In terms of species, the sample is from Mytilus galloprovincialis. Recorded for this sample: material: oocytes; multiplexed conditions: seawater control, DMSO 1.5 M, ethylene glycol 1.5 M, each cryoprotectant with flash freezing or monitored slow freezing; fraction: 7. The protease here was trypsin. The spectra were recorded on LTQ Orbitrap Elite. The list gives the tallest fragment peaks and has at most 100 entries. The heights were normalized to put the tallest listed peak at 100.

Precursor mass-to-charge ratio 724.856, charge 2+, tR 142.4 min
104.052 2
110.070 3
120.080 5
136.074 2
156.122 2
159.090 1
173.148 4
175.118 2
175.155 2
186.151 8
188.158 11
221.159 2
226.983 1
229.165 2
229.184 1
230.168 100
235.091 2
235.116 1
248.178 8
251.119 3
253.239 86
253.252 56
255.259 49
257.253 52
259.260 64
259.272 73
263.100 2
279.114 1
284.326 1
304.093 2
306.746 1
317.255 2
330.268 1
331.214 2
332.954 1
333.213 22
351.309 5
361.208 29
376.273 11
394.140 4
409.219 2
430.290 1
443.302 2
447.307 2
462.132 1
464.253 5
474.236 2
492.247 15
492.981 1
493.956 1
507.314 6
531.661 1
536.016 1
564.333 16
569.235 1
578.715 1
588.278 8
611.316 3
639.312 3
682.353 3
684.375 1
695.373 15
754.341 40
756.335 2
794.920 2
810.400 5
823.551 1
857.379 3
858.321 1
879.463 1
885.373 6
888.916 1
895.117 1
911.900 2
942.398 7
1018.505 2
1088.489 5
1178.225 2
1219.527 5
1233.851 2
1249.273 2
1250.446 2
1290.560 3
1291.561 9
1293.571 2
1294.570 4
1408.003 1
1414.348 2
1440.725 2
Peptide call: [TMT6plex]-MMFDMGMK[TMT6plex]
Confidence: 99%
Modified residues: a TMT 6/10/11-plex tag on the N-terminus and a TMT 6/10/11-plex tag on K8; Formula: C57[13C]8H107N11[15N]2O15S4; Bond coverage: 7 of 7; From protein: Long-chain-fatty-acid--CoA ligase (MGAL_10B018154, A0A8B6BMF4); Location: 373-380; Taxon: Mytilus galloprovincialis
Peak annotations: {"104.052": "Imm-M", "120.080": "Imm-F", "230.168": "cleaved tag", "304.093": "internal-DMG", "333.213": "a1+", "361.208": "b1+", "376.273": "y1+", "394.140": "internal-MFD", "464.253": "a2+", "474.236": "b2-H2O+", "492.247": "b2+", "507.314": "y2+", "564.333": "y3+", "611.316": "a3+", "639.312": "b3+", "695.373": "y4+", "754.341": "b4+", "810.400": "y5+", "857.379": "a5+", "885.373": "b5+", "942.398": "b6+"}